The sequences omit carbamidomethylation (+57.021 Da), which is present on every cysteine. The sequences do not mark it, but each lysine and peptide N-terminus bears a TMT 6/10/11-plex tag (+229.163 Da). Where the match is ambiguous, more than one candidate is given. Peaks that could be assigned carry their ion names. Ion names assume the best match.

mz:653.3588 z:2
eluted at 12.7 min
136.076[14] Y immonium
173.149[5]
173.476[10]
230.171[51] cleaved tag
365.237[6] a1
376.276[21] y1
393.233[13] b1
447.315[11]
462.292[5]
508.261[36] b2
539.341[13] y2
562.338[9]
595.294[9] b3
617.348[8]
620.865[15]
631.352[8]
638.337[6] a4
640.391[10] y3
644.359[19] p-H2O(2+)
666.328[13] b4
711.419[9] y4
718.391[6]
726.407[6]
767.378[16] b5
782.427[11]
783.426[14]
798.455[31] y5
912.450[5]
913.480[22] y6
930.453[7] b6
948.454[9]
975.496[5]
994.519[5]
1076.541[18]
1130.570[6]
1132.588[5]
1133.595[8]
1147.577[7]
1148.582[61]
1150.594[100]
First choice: YDSATYK (confidence 99%)
Mods: only the fixed ones; Calculated mass: 1304.7018 Da; Error: +0.9 ppm; Bond coverage: 6 of 6

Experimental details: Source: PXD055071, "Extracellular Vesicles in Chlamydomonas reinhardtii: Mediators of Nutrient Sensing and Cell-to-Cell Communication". Sample organism: Chlamydomonas reinhardtii. Sample conditions: material: extracellular vesicles from culture medium. The proteins underwent trypsin digestion. MS instrument: Orbitrap Fusion | fragmentation: HCD.